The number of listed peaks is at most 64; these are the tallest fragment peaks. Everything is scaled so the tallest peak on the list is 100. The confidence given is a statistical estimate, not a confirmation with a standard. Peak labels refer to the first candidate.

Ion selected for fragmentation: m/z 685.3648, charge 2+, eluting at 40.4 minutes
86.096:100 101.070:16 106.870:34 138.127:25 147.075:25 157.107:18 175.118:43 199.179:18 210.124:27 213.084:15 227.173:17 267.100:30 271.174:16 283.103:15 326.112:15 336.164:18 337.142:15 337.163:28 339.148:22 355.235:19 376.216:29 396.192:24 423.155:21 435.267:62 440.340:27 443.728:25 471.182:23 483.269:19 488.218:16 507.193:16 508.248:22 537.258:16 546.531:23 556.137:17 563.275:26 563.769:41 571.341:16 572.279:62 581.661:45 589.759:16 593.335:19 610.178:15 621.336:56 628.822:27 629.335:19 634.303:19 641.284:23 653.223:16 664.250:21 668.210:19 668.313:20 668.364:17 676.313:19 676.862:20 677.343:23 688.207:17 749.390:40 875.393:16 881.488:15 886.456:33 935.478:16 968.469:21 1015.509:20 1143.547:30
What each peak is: y_1 at 175.118; y_3 at 435.267; y_7 at 886.456; y_7^2+ at 443.728; y_8 at 1015.509; y_8^2+ at 508.248; y_9 at 1143.547; y_9^2+ at 572.279; y_10^2+ at 628.822; b_2 at 227.173; b_3 at 355.235; b_5 at 621.336; b_6 at 749.390; y_1-H2O at 157.107; y_2-NH3 at 271.174; y_9-H2O^2+ at 563.275; y_9-NH3^2+ at 563.769; a_2 at 199.179; a_5 at 593.335; precursor-NH3^2+ at 676.862; internal-HQA at 337.163; Imm-L/I at 86.096; Imm-Q at 101.070
Ranking: {"LIQEHQADFLR": 0.99}
Mass error: +0.0 ppm | Bonds covered: 8 of 10 | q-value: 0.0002 | Stretches of unproven order: A7-D8, F9-L10

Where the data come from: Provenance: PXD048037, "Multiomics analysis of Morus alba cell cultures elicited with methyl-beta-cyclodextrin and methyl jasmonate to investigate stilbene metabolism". Sample species: Morus alba. Proteins were cut into peptides with trypsin. Instrument = 6550 iFunnel Q-TOF LC/MS; fragmentation = CID.